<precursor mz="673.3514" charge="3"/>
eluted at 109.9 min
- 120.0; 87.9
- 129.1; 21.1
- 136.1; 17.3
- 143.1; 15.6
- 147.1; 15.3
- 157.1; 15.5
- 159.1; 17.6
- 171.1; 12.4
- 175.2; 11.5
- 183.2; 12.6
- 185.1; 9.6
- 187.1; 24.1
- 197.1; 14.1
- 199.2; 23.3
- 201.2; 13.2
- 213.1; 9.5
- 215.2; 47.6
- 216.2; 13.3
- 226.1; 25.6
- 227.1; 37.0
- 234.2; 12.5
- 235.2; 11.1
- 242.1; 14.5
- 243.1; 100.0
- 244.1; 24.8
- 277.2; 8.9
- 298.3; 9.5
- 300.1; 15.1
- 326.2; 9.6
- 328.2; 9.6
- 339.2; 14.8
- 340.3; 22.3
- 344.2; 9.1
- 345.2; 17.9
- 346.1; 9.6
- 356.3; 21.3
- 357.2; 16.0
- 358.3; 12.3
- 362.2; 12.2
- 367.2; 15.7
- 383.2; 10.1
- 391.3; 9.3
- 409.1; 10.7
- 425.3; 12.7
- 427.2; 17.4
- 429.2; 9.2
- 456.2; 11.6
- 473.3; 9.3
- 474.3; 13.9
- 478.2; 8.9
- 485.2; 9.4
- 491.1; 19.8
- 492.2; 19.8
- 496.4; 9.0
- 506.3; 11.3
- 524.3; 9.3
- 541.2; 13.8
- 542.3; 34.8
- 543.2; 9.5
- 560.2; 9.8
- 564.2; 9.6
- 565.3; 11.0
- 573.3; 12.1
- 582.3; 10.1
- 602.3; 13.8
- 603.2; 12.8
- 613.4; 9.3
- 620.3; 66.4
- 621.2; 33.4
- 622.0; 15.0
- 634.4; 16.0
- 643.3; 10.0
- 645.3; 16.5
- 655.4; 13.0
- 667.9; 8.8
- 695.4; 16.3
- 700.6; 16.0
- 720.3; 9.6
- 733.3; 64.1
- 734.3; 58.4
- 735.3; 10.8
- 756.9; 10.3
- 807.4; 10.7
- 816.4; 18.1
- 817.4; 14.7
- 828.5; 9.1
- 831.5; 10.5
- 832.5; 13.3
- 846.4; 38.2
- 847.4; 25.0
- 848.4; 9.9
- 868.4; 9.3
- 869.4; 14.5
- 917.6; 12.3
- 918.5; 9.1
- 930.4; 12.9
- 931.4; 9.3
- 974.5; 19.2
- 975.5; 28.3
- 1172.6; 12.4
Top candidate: LELPQ(+0.98)LSDFGALLEEQSK
Match probability: 0.85
Modified residues: deamidation on Q5 | Theoretical neutral mass: 2017.0256 Da | Explained intensity: 45% | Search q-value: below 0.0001 | Measured neutral mass: 2017.032 Da
Assigned peaks: [(120.0, "immonium F"), (129.1, "y1-H2O"), (147.1, "y1"), (215.2, "a2"), (227.1, "b4^2+"), (234.2, "y2"), (243.1, "b2"), (328.2, "a3"), (344.2, "y3-H2O"), (345.2, "y3-NH3"), (356.3, "b3"), (362.2, "y3"), (425.3, "a4"), (491.1, "y4"), (542.3, "b10-H2O^2+"), (564.2, "b5-H2O"), (565.3, "b5-NH3"), (582.3, "b5"), (602.3, "y5-H2O"), (620.3, "y5"), (621.2, "y5 isotope"), (695.4, "b6"), (733.3, "y6"), (828.5, "y7-H2O"), (846.4, "y7"), (847.4, "y7 isotope"), (917.6, "y8"), (918.5, "y8 isotope"), (974.5, "y9"), (1172.6, "b11")]

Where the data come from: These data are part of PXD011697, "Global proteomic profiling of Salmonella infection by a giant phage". Taxonomy: Salmonella phage SPN3US. Sample conditions: material: cells; medium: M9CA medium with glucose. The peptides result from digestion with trypsin. Data acquired on Orbitrap Fusion Lumos. MS2 resolution: low (0.5 m/z tolerance).